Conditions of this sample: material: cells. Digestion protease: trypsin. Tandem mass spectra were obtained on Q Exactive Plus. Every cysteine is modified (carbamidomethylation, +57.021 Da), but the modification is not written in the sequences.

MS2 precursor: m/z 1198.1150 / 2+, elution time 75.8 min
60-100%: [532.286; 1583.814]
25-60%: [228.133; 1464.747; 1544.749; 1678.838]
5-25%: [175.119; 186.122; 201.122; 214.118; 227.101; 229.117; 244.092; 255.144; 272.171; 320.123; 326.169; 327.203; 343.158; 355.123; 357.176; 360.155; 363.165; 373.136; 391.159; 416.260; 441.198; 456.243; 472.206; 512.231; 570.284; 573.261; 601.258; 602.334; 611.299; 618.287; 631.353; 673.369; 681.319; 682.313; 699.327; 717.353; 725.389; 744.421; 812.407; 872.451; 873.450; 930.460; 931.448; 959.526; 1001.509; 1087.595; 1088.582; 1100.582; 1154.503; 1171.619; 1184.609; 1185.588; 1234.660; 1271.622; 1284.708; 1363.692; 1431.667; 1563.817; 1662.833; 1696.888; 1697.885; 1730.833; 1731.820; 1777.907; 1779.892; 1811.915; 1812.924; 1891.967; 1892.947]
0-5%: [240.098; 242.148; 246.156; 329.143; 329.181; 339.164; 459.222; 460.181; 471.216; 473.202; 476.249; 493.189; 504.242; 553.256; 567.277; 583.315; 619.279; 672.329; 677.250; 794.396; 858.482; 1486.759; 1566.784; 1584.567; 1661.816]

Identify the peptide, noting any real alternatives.
1. INVEQDLPSDLAVQEAAWGLAR: 99%

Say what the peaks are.
ion	m/z
y1	175.119
b2	228.133
GLA internal	242.148
y2	246.156
DLP internal	326.169
b3	327.203
QEA internal	329.143
VEQ-18 internal	339.164
NVE internal	343.158
EQD-18 internal	355.123
VEQ internal	357.176
EQD internal	373.136
y4	416.260
b4	456.243
NVEQ internal	471.216
b5-17	567.277
y5	602.334
y6	673.369
b6-18	681.319
b6-17	682.313
b6	699.327
y7	744.421
b7-18	794.396
b7	812.407
y8	873.450
y9	1001.509
y10	1100.582
y11	1171.619
y12	1284.708
y14	1486.759
y15-17	1566.784
y15	1583.814
y16	1696.888
y16 M+1	1697.885
y17	1811.915
y17 M+1	1812.924